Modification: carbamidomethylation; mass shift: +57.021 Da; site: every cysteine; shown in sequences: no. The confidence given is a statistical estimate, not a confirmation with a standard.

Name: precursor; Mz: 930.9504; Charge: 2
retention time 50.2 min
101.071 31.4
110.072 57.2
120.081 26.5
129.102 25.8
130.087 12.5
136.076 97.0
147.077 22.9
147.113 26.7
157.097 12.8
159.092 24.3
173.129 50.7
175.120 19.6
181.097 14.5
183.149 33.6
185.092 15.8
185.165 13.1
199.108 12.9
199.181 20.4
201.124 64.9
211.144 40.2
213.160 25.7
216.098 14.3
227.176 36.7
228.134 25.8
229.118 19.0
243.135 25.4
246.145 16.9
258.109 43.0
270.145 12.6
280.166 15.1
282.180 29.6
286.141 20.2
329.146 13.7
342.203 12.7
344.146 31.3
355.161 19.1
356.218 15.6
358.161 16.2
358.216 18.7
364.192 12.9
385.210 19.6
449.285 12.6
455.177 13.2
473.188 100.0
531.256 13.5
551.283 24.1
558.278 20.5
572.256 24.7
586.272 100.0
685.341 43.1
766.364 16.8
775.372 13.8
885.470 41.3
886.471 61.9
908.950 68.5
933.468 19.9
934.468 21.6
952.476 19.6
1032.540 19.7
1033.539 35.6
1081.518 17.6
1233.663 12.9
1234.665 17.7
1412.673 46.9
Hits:
  SLYSTDLENSSLFQEK 80%
Measured neutral mass: 1859.886 Da
Peak annotations: Y immonium 136.076, b2 201.124, a2 173.129, Q immonium 101.071, y1 147.113, F immonium 120.081, y1-H2O 129.102, y4 551.283, y8-H2O 934.468, y8 952.476, y9 1081.518, int DLE 358.161, b3 364.192, y1-NH3 130.087

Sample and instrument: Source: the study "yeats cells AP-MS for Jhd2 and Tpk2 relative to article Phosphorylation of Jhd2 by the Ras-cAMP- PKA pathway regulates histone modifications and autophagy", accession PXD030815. Taxonomy: Saccharomyces cerevisiae. Sample conditions: material: affinity-purified protein complexes from cell lysate; medium: YPD rich medium; time: grown to OD600 1.0; extract: anti-FLAG or IgG bead affinity purification, on-bead trypsin digest. Digested with trypsin. MS2 spectra: HCD, acquired on Q Exactive HF.